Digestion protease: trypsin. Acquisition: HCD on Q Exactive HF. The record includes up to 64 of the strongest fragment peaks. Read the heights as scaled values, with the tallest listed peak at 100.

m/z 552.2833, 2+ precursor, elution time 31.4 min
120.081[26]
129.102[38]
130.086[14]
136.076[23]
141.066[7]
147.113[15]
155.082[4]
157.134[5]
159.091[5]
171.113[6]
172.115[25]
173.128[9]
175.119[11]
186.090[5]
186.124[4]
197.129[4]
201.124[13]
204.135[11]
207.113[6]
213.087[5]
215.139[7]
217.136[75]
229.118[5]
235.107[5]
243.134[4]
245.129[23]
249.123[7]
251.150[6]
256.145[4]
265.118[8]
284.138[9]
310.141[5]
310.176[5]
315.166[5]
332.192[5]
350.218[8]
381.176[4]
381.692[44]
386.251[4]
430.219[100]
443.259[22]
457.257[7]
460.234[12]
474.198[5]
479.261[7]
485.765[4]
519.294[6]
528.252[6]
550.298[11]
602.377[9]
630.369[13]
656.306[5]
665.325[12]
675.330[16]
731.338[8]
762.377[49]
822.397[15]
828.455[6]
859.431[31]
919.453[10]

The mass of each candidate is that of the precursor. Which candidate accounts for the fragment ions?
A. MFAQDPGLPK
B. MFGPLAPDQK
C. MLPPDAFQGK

It is C, MLPPDAFQGK. Count of matched b and y ions: 1 for A, 1 for B and 11 for C.

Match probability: 99%
What each peak is:
imm(F): 120.081
y1-H2O: 129.102
y1-NH3: 130.086
y1: 147.113
y2-H2O: 186.124
y2: 204.135
internal PD: 213.087
a2: 217.136
b2: 245.129
internal PPD: 310.141
y3-NH3: 315.166
y3: 332.192
internal PPDA: 381.176
y7++: 381.692
y8++: 430.219
y4: 479.261
y5: 550.298
internal PPDAFQ: 656.306
y6: 665.325
y7: 762.377
y8: 859.431